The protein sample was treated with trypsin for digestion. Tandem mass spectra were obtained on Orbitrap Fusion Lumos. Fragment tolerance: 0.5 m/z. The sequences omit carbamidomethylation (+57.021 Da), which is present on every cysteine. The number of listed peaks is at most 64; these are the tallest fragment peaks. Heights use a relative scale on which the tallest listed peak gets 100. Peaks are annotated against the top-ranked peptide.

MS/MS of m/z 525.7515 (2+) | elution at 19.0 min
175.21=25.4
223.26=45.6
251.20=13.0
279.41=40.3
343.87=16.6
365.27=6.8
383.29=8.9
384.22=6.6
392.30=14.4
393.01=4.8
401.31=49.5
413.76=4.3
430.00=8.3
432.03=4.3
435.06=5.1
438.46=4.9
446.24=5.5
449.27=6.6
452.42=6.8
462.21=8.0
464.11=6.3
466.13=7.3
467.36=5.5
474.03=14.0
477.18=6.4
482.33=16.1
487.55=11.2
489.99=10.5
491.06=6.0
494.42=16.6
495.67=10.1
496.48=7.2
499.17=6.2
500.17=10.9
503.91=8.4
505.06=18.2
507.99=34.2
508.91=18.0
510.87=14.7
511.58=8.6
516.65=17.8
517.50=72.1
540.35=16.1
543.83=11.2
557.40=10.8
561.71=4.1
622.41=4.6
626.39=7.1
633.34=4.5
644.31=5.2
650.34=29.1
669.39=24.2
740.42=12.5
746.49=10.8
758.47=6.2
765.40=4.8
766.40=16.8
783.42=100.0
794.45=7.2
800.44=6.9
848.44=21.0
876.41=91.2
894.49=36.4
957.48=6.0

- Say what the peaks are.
  175.21,y1 +R
401.31,y3 +PE
557.40,y4 +R
279.41,y4++
343.87,y5++ +E
800.44,y6 +N
482.33,y7++ +Y
251.20,b2 +SY
365.27,b3 +N
650.34,b5 +ER
876.41,b7 +PE
383.29,y3-H2O
540.35,y4-NH3
669.39,y5-NH3
783.42,y6-NH3
477.18,b4-NH3
633.34,b5-NH3
223.26,a2
622.41,a5
848.44,a7
516.65,prec-H2O++

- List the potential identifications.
  SYNERPER
Certainty: very high, 99%

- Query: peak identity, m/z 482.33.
  Peak m/z 482.33 -> y7++: the last 7 residues (YNERPER), charge 2+.

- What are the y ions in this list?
  y1, y3, y4, y5, y6 and y7.